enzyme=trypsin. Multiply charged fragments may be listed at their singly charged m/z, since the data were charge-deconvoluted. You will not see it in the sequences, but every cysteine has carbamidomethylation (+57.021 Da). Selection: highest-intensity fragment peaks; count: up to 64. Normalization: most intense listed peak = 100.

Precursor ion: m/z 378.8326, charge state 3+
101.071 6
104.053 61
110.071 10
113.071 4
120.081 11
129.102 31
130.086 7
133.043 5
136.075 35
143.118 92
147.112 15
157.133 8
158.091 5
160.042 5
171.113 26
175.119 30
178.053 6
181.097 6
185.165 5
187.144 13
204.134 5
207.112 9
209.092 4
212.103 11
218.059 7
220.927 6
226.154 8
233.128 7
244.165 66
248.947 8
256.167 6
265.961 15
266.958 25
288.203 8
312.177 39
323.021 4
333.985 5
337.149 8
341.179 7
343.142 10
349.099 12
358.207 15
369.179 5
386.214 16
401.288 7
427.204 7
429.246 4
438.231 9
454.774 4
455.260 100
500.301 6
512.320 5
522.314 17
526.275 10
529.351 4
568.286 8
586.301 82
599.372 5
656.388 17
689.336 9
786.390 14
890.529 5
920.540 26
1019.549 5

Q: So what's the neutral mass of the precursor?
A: Subtract 1.00728 from the m/z and multiply the result by 3: 1133.476 Da.

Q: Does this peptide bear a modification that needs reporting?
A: The answer is no.

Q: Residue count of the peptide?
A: 9 residues in total.

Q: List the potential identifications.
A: CGMPYVDHR
P(correct): 0.99

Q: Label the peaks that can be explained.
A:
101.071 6 none
104.053 61 Imm-M
110.071 10 Imm-H
113.071 4 none
120.081 11 none
129.102 31 none
130.086 7 none
133.043 5 a(1)
136.075 35 Imm-Y
143.118 92 none
147.112 15 none
157.133 8 none
158.091 5 y(1)-NH3
160.042 5 none
171.113 26 none
175.119 30 y(1)
178.053 6 none
181.097 6 none
185.165 5 none
187.144 13 none
204.134 5 none
207.112 9 none
209.092 4 none
212.103 11 none
218.059 7 b(2)
220.927 6 none
226.154 8 none
233.128 7 none
244.165 66 none
248.947 8 none
256.167 6 none
265.961 15 none
266.958 25 none
288.203 8 none
312.177 39 y(2)
323.021 4 none
333.985 5 none
337.149 8 none
341.179 7 none
343.142 10 none
349.099 12 b(3)
358.207 15 none
369.179 5 none
386.214 16 none
401.288 7 none
427.204 7 y(3)
429.246 4 none
438.231 9 none
454.774 4 none
455.260 100 none
500.301 6 none
512.320 5 none
522.314 17 none
526.275 10 y(4)
529.351 4 none
568.286 8 none
586.301 82 none
599.372 5 none
656.388 17 none
689.336 9 y(5)
786.390 14 y(6)
890.529 5 none
920.540 26 none
1019.549 5 none

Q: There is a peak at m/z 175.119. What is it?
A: The signal at m/z 175.119 corresponds to y(1), namely the last residue (R), charge 1+.

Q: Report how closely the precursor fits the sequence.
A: The calculated value is m/z 378.8322, and the resulting error is +1.2 ppm.

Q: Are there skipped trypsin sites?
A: No.

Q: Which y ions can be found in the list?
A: y1, y2, y3, y4, y5 and y6.